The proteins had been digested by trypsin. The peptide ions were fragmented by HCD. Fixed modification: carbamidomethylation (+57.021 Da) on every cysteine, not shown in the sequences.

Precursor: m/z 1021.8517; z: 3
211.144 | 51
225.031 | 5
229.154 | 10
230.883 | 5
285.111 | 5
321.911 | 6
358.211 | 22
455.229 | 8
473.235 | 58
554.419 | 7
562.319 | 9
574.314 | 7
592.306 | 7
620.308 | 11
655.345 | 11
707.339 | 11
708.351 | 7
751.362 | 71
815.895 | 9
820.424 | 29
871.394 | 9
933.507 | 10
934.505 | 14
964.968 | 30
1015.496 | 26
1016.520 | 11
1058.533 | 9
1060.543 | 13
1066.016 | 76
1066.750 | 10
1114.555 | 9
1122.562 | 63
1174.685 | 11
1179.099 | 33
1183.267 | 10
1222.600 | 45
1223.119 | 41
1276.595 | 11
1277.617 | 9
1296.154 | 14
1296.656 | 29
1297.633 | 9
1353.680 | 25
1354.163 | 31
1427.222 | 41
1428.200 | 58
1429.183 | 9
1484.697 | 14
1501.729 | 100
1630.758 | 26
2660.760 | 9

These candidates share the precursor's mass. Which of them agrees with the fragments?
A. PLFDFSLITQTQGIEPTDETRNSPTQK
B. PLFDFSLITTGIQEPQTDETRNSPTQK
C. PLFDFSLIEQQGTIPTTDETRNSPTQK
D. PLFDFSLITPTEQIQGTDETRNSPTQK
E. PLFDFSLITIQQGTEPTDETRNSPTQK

Answer: B

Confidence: secure
Annotated peaks:
y9: 1060.543
y11: 1276.595
y13: 1501.729
y13²⁺: 751.362
y14: 1630.758
y14²⁺: 815.895
y17²⁺: 964.968
y18²⁺: 1015.496
y19²⁺: 1066.016
y20²⁺: 1122.562
y21²⁺: 1179.099
y22²⁺: 1222.600
y24²⁺: 1353.680
y25²⁺: 1427.222
b2: 211.144
b3: 358.211
b4: 473.235
b5: 620.308
b6: 707.339
b7: 820.424
b8: 933.507
b23²⁺: 1296.154
y13-NH3: 1484.697
y15-NH3²⁺: 871.394
b4-H2O: 455.229
b23²⁺+i: 1296.656